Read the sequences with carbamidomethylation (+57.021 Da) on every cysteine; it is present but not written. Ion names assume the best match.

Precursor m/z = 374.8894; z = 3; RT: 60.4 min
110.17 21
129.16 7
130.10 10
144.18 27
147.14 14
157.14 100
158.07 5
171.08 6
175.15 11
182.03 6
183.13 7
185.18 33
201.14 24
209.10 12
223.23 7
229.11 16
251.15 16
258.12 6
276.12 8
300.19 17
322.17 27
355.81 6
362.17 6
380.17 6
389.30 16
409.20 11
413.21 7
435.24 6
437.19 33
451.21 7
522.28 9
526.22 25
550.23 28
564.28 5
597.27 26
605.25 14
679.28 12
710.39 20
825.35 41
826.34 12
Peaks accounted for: y1 at 147.14, y2 at 276.12, y3 at 389.30, y6 at 710.39, y6(2+) at 355.81, y7 at 825.35, b2 at 185.18, y2-18 at 258.12, a2 at 157.14, y4 or b5 at 526.22, y5 or b6 at 597.27, y7 13C at 826.34
Likeliest peptide: IALDLAHLEK (near certain)
Formula: C51H87N13O15 | Precursor error: +1.7 ppm | Bonds covered: 6 of 9 | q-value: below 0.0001 | Precursor neutral mass: 1121.646 Da | Stretches of unproven order: I1-A2, L5-H7

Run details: The material is from Salmonella phage SPN3US. Sample conditions: material: cells; medium: M9CA medium with glucose. Enzyme used for proteolysis: trypsin. Source instrument: Orbitrap Fusion Lumos. Fragment masses are of low resolution, good to about 0.5 m/z.